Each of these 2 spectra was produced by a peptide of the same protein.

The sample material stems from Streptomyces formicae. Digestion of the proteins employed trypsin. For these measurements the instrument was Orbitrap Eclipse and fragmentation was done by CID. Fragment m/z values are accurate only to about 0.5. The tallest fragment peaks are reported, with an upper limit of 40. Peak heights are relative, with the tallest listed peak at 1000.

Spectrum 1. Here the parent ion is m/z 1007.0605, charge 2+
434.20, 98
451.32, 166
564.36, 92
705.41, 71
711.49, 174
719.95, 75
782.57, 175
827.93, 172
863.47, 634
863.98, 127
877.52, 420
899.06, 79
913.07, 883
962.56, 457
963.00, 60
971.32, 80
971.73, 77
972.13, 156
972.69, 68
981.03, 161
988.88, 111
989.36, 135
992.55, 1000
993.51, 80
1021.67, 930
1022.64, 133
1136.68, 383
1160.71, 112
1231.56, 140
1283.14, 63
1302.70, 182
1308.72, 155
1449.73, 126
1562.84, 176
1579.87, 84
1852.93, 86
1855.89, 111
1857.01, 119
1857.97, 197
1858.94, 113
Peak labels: 451.32 [y1] | 711.49 [y3] | 782.57 [y4] | 1021.67 [y7] | 1136.68 [y8] | 1308.72 [y10] | 1579.87 [y13] | 434.20 [b1] | 705.41 [b4] | 877.52 [b6] | 992.55 [b7] | 1160.71 [b9] | 1231.56 [b10] | 1302.70 [b11] | 1449.73 [b12] | 1562.84 [b13] | 564.36 [a3 or y2] | 993.51 [b7 isotope] | 1022.64 [y7 isotope]
Sequence: (tmtpro)-ETGLGDDPAAAFLK(tmtpro)
Estimated confidence: 99%
Other candidates: nothing close

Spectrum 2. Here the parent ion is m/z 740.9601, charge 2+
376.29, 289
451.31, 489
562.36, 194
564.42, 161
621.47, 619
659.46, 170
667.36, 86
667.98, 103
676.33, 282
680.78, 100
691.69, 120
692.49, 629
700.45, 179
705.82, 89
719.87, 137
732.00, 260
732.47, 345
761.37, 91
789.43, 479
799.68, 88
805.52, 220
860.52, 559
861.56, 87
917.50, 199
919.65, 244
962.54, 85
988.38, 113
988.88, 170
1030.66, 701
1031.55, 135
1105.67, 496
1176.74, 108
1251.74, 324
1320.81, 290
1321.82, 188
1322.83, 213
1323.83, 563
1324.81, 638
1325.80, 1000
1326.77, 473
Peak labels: 451.31 [y1] | 564.42 [y2] | 621.47 [y3] | 692.49 [y4] | 805.52 [y5] | 919.65 [y6] | 1105.67 [y7] | 376.29 [b1] | 562.36 [b2] | 676.33 [b3] | 789.43 [b4] | 860.52 [b5] | 917.50 [b6] | 1030.66 [b7] | 659.46 [b3-17] | 732.00 [p-18^2+] | 861.56 [b5 isotope] | 1031.55 [b7 isotope]
Sequence: (tmtpro)-AWNLAGLK(tmtpro)
Estimated confidence: 99%
Other candidates: nothing close

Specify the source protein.
cysteine-S-conjugate beta-lyase (KY5_7927c, A0A291QNB3).

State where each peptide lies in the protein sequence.
AWNLAGLK (245-252), ETGLGDDPAAAFLK (338-351).

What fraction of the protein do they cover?
22 of 393 amino acid residues (6%).